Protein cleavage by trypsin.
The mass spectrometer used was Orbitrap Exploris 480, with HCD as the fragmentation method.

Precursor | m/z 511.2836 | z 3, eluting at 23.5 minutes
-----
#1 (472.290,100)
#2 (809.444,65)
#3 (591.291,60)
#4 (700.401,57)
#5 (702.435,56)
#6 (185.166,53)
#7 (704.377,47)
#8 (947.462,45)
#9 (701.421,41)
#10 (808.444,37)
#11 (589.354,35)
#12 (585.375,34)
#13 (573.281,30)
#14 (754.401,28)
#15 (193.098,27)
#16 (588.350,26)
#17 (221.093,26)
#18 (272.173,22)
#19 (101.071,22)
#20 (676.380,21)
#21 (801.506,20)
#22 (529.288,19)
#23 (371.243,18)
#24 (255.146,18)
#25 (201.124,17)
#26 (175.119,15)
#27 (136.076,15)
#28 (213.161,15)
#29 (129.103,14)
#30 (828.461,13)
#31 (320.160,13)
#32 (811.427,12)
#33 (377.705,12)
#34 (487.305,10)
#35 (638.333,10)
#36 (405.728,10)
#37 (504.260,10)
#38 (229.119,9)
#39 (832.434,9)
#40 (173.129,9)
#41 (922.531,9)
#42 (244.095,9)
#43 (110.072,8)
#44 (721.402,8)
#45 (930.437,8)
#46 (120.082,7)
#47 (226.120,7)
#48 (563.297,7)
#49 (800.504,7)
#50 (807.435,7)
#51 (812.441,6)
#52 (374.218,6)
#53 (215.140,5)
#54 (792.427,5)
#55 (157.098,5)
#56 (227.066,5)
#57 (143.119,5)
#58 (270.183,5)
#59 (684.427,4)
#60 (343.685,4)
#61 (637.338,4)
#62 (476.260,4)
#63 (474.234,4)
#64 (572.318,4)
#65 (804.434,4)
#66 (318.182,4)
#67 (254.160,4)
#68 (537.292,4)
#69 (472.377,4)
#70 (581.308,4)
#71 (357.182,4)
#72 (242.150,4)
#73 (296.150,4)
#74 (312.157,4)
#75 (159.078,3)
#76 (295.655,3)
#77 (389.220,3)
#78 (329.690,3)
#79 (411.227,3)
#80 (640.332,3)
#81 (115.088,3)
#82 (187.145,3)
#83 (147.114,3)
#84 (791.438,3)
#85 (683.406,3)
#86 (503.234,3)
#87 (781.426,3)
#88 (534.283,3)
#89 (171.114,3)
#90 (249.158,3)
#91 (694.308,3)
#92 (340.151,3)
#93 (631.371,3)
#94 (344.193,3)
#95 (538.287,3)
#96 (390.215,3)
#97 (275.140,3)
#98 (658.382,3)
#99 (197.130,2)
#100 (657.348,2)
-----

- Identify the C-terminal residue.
  It is arginine (R).

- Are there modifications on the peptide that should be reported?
  Nope.

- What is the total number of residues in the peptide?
  It contains 13 residues.

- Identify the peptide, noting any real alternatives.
  RPSYSLQDITVPR - 99%

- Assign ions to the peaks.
  101.07: Q immonium | 136.08: Y immonium | 173.13: int. SL-CO | 175.12: y1 | 187.15: int. IT-CO | 197.13: int. VP | 201.12: int. SL | 215.14: int. IT | 229.12: int. DI | 242.15: int. LQ | 244.10: int. QD | 254.16: b2 | 255.15: y2-NH3 | 272.17: y2 | 296.15: b5++ | 343.69: b6-H2O++ | 371.24: y3 | 405.73: y7-H2O++ | 472.29: y4 | 474.23: b8++ | 476.26: a4 | 504.26: b4 | 563.30: a5 | 573.28: b5-H2O | 585.38: y5 | 591.29: b5 | 676.38: a6 | 700.40: y6 | 704.38: b6 | 804.43: a7 | 811.43: y7-NH3 | 828.46: y7 | 832.43: b7 | 930.44: b8-NH3 | 947.46: b8
Probably co-isolated: GYVLTLQAR/2 at m/z 510.80, with 221.09: b2 | 320.16: b3 | 374.22: y3 | 588.35: y5 | 800.50: y7